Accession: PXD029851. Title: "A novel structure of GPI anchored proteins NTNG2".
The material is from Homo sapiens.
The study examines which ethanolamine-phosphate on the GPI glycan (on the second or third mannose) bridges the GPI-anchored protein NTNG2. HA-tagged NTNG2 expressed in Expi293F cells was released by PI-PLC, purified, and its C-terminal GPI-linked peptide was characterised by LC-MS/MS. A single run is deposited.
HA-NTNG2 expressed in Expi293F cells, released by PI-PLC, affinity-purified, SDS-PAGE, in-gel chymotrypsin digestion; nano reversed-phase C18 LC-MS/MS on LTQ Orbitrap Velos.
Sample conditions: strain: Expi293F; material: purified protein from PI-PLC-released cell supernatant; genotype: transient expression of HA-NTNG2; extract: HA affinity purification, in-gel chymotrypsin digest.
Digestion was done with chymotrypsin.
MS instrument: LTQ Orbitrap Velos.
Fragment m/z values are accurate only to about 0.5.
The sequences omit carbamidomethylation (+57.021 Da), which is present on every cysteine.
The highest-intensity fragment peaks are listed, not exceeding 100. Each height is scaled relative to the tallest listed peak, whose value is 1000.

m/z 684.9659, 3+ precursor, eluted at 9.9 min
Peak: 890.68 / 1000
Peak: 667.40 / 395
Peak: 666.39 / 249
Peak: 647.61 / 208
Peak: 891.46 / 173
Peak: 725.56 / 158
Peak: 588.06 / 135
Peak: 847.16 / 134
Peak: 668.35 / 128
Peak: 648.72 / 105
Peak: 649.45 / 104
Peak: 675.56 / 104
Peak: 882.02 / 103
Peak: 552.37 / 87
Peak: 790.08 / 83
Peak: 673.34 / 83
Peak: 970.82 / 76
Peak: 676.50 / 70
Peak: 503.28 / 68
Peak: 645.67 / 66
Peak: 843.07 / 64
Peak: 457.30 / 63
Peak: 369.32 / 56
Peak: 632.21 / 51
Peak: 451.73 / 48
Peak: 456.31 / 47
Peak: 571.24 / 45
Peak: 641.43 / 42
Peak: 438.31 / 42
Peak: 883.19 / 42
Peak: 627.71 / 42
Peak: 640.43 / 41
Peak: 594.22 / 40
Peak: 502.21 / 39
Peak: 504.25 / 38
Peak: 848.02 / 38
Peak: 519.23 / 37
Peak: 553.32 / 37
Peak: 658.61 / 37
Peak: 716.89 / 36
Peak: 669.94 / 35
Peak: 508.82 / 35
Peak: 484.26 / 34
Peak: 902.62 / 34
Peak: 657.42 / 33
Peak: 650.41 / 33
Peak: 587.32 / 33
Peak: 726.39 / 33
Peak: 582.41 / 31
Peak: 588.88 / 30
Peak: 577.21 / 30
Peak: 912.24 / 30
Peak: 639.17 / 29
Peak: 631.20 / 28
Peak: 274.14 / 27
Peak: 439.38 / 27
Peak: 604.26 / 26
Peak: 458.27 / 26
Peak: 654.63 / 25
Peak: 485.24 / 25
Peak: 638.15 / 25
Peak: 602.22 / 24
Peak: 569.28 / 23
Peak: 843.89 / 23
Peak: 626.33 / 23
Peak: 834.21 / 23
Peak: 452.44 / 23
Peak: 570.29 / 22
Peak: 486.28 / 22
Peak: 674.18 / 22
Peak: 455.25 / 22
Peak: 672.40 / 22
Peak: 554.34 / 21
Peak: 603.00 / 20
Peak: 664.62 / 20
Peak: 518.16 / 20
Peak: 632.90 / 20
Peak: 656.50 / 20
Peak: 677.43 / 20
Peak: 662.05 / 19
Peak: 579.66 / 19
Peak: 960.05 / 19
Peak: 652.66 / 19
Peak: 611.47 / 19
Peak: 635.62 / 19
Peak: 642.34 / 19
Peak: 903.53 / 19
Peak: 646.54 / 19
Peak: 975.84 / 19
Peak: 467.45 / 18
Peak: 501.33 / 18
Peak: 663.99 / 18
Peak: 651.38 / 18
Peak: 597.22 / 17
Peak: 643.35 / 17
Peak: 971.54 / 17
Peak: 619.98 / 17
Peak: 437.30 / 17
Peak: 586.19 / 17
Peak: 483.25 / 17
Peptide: LCSNECDASNPDLAHPPR
Match confidence: very strong, 99%
PTMs: only the fixed ones
Calculated mass: 2051.8789 Da
Bond coverage: 9 of 17
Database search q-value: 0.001
Organism: Homo sapiens
Measured neutral mass: 2051.876 Da
Cleavage: one end was not made by the enzyme
Order not shown by the fragments: C6-D7, S9-N10, P11-H15, P16-R18
Ion assignments: 369.32 (y(3)), 902.62 (y(8)), 552.37 (y(10)(2+)), 588.06 (y(11)(2+)), 725.56 (y(13)(2+)), 790.08 (y(14)(2+)), 847.16 (y(15)(2+)), 890.68 (y(16)(2+)), 647.61 (y(17)(3+)), 274.14 (b(2)), 604.26 (b(5)), 673.34 (y(6)-NH3 or b(12)-H2O(2+)), 903.53 (y(8)+i)